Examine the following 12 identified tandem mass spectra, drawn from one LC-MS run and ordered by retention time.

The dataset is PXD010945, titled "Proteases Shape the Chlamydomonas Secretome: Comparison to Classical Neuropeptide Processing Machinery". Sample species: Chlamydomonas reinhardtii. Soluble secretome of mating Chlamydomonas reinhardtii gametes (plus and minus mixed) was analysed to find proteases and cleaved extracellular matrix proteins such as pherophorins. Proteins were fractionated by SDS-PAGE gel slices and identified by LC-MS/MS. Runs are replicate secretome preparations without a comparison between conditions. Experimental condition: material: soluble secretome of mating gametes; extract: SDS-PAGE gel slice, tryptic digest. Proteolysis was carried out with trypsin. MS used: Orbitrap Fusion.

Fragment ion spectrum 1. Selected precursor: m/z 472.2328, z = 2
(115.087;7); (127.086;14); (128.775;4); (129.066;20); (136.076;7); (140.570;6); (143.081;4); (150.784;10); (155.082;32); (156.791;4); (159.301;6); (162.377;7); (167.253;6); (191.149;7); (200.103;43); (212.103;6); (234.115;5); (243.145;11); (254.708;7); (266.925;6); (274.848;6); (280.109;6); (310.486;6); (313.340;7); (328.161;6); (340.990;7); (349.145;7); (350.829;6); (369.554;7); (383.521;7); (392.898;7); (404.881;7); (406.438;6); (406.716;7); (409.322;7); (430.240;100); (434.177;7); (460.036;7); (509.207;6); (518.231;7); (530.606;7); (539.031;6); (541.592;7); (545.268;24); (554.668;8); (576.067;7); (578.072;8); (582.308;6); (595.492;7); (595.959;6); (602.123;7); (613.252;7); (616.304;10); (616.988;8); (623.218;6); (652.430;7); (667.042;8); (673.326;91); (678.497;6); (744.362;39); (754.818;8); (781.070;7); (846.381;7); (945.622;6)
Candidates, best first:
1) GAAAGADPTGR (very high)
Explained intensity: 46%; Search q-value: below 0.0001
What each peak is: 115.087 (internal AA-CO), 129.066 (b2), 143.081 (internal AA), 200.103 (b3), 328.161 (b5), 430.240 (y4), 545.268 (y5), 616.304 (y6), 673.326 (y7), 744.362 (y8)

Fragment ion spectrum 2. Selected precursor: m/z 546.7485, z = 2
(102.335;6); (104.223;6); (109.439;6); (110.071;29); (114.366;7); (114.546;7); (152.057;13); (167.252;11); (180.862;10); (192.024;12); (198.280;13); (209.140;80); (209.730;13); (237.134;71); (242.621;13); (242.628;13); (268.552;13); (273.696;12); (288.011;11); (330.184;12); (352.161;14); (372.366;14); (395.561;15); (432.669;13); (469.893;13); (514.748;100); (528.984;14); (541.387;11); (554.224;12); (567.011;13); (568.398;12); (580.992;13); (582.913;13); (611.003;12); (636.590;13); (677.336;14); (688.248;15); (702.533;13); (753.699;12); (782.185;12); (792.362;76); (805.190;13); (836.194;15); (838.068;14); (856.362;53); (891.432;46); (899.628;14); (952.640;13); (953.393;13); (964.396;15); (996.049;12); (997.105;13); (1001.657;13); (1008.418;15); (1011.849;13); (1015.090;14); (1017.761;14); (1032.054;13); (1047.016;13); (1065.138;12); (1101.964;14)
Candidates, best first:
1) HVDNTFGM(ox)R (high)
Explained intensity: 43%; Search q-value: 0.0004
What each peak is: 110.071 (imm(H)), 209.140 (a2), 237.134 (b2), 352.161 (b3), 514.748 (precursor-CH4SO++), 677.336 (y6-CH4SO), 792.362 (y7-CH4SO), 856.362 (y7), 891.432 (y8-CH4SO)

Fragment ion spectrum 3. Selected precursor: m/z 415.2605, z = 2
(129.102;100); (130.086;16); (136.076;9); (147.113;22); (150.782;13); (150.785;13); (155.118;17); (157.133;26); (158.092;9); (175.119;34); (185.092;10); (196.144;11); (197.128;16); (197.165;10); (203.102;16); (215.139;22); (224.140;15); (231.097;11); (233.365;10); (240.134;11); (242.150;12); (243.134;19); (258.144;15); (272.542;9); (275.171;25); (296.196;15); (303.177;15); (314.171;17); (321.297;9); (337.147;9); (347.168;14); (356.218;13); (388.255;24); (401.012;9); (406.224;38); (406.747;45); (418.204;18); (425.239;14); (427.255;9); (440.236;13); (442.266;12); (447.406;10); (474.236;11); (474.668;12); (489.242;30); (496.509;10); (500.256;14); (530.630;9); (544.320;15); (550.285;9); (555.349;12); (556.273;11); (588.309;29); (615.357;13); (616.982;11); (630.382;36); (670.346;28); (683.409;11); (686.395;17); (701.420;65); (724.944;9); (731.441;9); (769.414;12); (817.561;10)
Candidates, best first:
1) KALELQK (very high)
Explained intensity: 40%; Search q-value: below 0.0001
What each peak is: 129.102 (y1-H2O), 130.086 (y1-NH3), 147.113 (y1), 258.144 (y2-NH3), 275.171 (y2), 296.196 (b3-NH3), 314.171 (internal ALE), 356.218 (internal LEL), 388.255 (y3), 406.747 (precursor-NH3++), 425.239 (b4-NH3), 427.255 (internal ALEL), 442.266 (b4), 555.349 (b5), 630.382 (y5), 683.409 (b6), 701.420 (y6)

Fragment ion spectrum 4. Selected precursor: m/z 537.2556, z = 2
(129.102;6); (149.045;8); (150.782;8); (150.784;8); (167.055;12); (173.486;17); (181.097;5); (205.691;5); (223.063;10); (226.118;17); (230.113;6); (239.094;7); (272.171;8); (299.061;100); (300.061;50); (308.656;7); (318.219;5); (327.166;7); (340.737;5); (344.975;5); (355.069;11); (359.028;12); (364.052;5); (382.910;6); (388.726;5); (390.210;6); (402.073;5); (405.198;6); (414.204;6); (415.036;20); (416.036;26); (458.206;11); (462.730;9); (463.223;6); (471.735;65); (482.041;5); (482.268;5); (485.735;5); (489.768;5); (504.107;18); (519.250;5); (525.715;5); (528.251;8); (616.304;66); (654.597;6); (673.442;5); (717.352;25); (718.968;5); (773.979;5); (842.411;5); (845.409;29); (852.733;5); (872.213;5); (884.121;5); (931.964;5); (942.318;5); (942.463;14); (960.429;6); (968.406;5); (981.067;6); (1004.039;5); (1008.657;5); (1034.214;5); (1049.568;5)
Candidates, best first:
1) MPQTPEAGSR (very high)
Explained intensity: 34%; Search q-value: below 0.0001
What each peak is: 308.656 (y6++), 327.166 (internal PQT), 390.210 (y4), 414.204 (y8-H2O++), 458.206 (b4), 462.730 (y9-H2O++), 463.223 (y9-NH3++), 471.735 (y9++), 519.250 (y5), 528.251 (precursor-H2O++), 616.304 (y6), 717.352 (y7), 845.409 (y8), 942.463 (y9)

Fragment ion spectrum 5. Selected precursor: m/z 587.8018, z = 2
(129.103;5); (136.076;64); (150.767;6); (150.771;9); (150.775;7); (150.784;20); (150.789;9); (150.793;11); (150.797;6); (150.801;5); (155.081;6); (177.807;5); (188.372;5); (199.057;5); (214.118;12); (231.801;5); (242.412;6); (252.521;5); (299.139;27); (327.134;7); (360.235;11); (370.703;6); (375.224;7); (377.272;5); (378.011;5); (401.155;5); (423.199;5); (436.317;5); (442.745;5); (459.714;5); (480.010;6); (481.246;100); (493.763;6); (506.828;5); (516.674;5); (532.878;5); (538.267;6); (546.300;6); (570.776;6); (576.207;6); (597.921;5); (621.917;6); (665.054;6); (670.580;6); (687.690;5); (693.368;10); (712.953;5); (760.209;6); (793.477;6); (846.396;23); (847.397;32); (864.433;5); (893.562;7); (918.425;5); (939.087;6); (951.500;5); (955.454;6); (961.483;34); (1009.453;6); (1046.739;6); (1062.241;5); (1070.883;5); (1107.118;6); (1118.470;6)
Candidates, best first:
1) VNPGNFADGRK (very high)
Explained intensity: 34%; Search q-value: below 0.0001
What each peak is: 129.103 (y1-H2O), 214.118 (b2), 360.235 (y3), 481.246 (y9++), 538.267 (y10++), 546.300 (y5), 693.368 (y6), 847.397 (y8-NH3), 864.433 (y8), 961.483 (y9)

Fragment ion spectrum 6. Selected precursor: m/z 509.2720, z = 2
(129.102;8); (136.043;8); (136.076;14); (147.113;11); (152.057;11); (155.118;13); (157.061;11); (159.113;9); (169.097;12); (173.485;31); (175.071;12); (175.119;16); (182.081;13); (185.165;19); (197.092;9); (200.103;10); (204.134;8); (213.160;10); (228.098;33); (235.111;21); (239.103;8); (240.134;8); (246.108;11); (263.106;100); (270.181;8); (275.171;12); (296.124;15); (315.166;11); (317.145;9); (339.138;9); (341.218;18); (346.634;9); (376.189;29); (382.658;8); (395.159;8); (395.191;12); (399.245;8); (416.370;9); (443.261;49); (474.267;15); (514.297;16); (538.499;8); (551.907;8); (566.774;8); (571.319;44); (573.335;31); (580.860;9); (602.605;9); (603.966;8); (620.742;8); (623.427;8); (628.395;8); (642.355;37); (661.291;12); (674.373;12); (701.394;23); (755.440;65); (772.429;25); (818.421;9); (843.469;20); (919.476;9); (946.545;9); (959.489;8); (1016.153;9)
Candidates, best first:
1) SSAAQVDALR (very high)
Explained intensity: 20%; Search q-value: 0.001
What each peak is: 157.061 (b2-H2O), 175.071 (b2), 175.119 (y1), 228.098 (b3-H2O), 246.108 (b3), 317.145 (b4), 474.267 (y4), 573.335 (y5), 701.394 (y6), 772.429 (y7), 843.469 (y8)

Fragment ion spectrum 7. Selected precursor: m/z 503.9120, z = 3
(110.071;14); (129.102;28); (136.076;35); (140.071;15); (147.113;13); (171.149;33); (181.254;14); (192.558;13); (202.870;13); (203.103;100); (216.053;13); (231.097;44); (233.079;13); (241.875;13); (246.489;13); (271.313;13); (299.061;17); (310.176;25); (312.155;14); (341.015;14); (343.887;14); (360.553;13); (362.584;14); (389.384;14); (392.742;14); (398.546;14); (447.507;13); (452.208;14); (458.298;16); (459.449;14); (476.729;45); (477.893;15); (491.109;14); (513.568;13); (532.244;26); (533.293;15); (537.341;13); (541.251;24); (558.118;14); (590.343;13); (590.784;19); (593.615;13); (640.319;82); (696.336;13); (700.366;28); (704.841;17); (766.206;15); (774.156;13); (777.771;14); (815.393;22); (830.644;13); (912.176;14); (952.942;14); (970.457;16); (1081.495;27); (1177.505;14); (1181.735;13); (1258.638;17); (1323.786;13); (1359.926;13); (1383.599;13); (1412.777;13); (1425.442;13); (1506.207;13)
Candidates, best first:
1) TEVVEHDGGLYYK (very high)
Explained intensity: 46%; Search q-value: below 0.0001
What each peak is: 110.071 (imm(H)), 129.102 (y1-H2O), 136.076 (imm(Y)), 147.113 (y1), 203.103 (a2), 231.097 (b2), 310.176 (y2), 312.155 (b3-H2O), 476.729 (y8++), 532.244 (y9-H2O++), 541.251 (y9++), 590.784 (y10++), 640.319 (y11++), 700.366 (y6), 704.841 (y12++), 815.393 (y7), 1081.495 (y9)

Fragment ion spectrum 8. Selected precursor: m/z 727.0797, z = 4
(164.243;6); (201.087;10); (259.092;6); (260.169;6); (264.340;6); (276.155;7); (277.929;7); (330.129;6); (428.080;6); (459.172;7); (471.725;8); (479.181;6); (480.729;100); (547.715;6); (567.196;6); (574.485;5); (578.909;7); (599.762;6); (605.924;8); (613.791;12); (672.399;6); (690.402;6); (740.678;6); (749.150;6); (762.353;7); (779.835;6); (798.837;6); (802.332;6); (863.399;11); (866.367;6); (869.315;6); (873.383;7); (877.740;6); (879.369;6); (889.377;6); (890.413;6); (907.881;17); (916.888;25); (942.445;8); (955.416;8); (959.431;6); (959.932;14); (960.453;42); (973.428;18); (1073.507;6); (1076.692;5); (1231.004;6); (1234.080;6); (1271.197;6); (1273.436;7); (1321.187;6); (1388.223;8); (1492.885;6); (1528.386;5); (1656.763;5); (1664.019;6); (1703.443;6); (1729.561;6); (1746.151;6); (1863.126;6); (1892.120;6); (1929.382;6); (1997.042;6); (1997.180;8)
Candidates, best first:
1) AEEEAAKEDDKEEEATGLPTDEEIEK (high)
Explained intensity: 46%; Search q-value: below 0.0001
What each peak is: 201.087 (b2), 259.092 (internal EE), 276.155 (y2), 330.129 (b3), 459.172 (b4), 471.725 (y8-H2O++), 480.729 (y8++), 599.762 (b11-H2O++), 762.353 (y6), 802.332 (b14++), 863.399 (y7), 879.369 (b16-H2O++), 907.881 (b17-H2O++), 916.888 (b17++), 942.445 (y8-H2O), 960.453 (y8)

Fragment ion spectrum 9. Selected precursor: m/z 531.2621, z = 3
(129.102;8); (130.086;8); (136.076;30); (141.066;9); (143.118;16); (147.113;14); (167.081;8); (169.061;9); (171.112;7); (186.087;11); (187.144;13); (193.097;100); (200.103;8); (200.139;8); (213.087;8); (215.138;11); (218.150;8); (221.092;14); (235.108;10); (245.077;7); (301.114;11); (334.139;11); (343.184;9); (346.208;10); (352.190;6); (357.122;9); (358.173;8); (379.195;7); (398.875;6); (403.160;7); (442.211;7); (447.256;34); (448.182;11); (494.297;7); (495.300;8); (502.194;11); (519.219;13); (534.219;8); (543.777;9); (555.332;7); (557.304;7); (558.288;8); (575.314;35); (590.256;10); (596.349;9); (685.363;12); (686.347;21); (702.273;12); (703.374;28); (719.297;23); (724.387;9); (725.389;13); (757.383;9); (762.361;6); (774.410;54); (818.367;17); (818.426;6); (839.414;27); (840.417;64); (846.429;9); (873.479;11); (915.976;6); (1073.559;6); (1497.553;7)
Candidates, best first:
1) ANDFAAEVAQQTQAK (very high)
Explained intensity: 53%; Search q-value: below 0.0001
What each peak is: 129.102 (y1-H2O), 130.086 (y1-NH3), 143.118 (internal VA-CO), 147.113 (y1), 169.061 (b2-NH3), 171.112 (internal VA), 186.087 (b2), 200.103 (internal AQ), 200.139 (y2-H2O), 218.150 (y2), 301.114 (b3), 334.139 (internal DFA), 343.184 (y6-H2O++), 346.208 (y3), 352.190 (y6++), 358.173 (internal QQT), 379.195 (y7-NH3++), 447.256 (y4), 448.182 (b4), 502.194 (b5-NH3), 519.219 (b5), 557.304 (y5-H2O), 558.288 (y5-NH3), 575.314 (y5), 590.256 (b6), 685.363 (y6-H2O), 686.347 (y6-NH3), 702.273 (b7-NH3), 703.374 (y6), 719.297 (b7), 757.383 (y7-NH3), 774.410 (y7), 818.367 (b8), 873.479 (y8), 1073.559 (y10)

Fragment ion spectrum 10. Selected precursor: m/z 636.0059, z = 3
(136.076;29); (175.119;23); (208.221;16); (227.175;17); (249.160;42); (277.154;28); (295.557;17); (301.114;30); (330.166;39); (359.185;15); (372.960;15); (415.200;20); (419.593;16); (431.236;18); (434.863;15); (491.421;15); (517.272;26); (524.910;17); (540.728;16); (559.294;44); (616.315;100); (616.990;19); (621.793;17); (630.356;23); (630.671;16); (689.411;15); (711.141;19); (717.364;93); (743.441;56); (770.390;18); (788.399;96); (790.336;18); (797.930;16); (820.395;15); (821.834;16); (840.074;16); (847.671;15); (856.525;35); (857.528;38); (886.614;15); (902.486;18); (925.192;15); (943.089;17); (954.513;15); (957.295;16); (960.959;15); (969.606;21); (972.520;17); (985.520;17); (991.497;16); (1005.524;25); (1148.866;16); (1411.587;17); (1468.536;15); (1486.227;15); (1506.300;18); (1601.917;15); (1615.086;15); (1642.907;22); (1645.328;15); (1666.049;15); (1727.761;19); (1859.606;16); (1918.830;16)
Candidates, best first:
1) LYSELISQAIATGGANAAR (very high)
Explained intensity: 40%; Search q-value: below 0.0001
What each peak is: 136.076 (imm(Y)), 175.119 (y1), 249.160 (a2), 277.154 (b2), 330.166 (internal SEL), 359.185 (y8++), 431.236 (y4), 559.294 (y6), 616.315 (y7), 717.364 (y8), 770.390 (y9-H2O), 788.399 (y9), 954.513 (y11-H2O), 972.520 (y11), 1005.524 (b9)

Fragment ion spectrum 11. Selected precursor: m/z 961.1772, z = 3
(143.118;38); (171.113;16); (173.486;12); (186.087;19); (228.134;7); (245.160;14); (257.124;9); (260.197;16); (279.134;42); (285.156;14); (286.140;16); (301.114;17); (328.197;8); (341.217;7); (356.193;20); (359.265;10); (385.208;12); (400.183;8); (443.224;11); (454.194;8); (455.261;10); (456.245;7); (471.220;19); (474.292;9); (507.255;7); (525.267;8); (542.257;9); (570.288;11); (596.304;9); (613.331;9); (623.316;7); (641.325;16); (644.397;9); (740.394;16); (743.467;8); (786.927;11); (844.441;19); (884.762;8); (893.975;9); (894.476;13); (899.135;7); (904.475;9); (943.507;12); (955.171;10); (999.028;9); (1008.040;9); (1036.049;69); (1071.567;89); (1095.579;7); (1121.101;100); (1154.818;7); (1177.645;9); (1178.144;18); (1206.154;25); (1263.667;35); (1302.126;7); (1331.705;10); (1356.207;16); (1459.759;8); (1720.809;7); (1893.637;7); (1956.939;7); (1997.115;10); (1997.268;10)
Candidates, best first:
1) AVGQDGLVAGQVVDIQSEDKEVGLDVLK (very high)
Explained intensity: 80%; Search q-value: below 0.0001
What each peak is: 143.118 (a2), 171.113 (b2), 186.087 (internal GQ), 228.134 (b3), 257.124 (internal AGQ), 260.197 (y2), 285.156 (internal VGQ), 286.140 (internal DGL), 301.114 (internal GQD), 328.197 (a4), 341.217 (internal GLVA), 356.193 (b4), 359.265 (y3), 385.208 (internal DGLV), 400.183 (internal VGQD), 443.224 (a5), 454.194 (b5-NH3), 456.245 (internal VDIQ), 471.220 (b5), 474.292 (y4), 613.331 (a7), 623.316 (b7-H2O), 641.325 (b7), 644.397 (y6), 740.394 (b8), 743.467 (y7), 786.927 (y14++), 844.441 (y15++), 893.975 (y16++), 894.476 (y16++ isotope), 904.475 (y26+++), 943.507 (y17++), 955.171 (precursor-H2O+++), 999.028 (y18-NH3++), 1036.049 (y19++), 1071.567 (y20++), 1095.579 (b12), 1121.101 (y21++), 1177.645 (y22++), 1178.144 (y22++ isotope), 1206.154 (y23++), 1263.667 (y24++), 1331.705 (y12), 1356.207 (y26++), 1459.759 (y13)

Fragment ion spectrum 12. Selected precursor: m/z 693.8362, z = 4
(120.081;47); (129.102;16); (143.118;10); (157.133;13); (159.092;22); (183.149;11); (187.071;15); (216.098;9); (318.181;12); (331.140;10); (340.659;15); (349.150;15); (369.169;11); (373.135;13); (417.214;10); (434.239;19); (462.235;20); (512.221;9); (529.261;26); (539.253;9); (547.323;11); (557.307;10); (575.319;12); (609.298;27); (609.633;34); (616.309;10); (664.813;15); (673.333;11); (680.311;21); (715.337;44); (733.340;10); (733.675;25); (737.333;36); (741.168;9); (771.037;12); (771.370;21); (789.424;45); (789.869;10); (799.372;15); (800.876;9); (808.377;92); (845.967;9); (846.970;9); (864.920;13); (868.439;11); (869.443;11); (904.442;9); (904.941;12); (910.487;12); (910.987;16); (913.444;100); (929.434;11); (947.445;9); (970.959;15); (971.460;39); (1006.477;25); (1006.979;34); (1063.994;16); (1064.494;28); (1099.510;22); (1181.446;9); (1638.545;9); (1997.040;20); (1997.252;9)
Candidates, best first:
1) SGFGLLADADPLWTEDRETQGHQTK (high)
Explained intensity: 66%; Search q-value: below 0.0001
What each peak is: 120.081 (imm(F)), 129.102 (y1-H2O), 159.092 (imm(W)), 187.071 (internal AD), 318.181 (internal FGL), 331.140 (b4-H2O), 349.150 (b4), 373.135 (internal ADAD), 434.239 (a5), 462.235 (b5), 539.253 (y13+++), 547.323 (a6), 557.307 (b6-H2O), 575.319 (b6), 609.298 (y15+++), 609.633 (y15+++ isotope), 664.813 (y11++), 715.337 (y12++), 733.340 (y19+++), 733.675 (y19+++ isotope), 771.037 (y20+++), 771.370 (y20+++ isotope), 799.372 (y13-H2O++), 808.377 (y13++), 864.920 (y14++), 904.442 (y15-H2O++), 904.941 (y15-H2O++ isotope), 913.444 (y15++), 929.434 (b10-H2O), 947.445 (b10), 970.959 (y16++), 1006.477 (y17++), 1006.979 (y17++ isotope), 1063.994 (y18++), 1064.494 (y18++ isotope), 1099.510 (y19++)